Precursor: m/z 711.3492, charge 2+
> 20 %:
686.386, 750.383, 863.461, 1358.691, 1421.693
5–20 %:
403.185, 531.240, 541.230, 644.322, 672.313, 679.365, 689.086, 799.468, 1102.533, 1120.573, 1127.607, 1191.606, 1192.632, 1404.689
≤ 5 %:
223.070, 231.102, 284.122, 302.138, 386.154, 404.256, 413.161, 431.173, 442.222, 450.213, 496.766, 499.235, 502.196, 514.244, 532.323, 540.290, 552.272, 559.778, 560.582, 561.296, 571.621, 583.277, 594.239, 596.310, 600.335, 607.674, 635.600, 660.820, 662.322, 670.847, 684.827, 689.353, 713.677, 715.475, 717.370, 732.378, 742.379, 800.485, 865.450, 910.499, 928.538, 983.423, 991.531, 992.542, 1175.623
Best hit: TEAEQIAM(ox)QTRK
Posterior probability: 99%
Other possibilities: n/a
Modifications: oxidation on M8; Elemental formula: C57H100N18O22S; Monoisotopic mass: 1420.6980 Da; Precursor error: -10.0 ppm; Observed mass: 1420.684 Da; Stretches of unproven order: T10-K12
Fragment assignments: y3 = 404.256, y4 = 532.323, y5 = 679.365, y6 = 750.383, y7 = 863.461, y8 = 991.531, y9 = 1120.573, y10 = 1191.606, y10²⁺ = 596.310, y11²⁺ = 660.820, b2 = 231.102, b3 = 302.138, b4 = 431.173, b6 = 672.313, y5-NH3 = 662.322, y6-CH4SO = 686.386, y6-H2O = 732.378, y7-CH4SO = 799.468, y9-NH3²⁺ = 552.272, y10-CH4SO = 1127.607, b3-H2O = 284.122, b4-H2O = 413.161, b5-H2O = 541.230, a6 = 644.322, parent = 1421.693

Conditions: Proteolytic enzyme: trypsin. MS used: timsTOF Pro.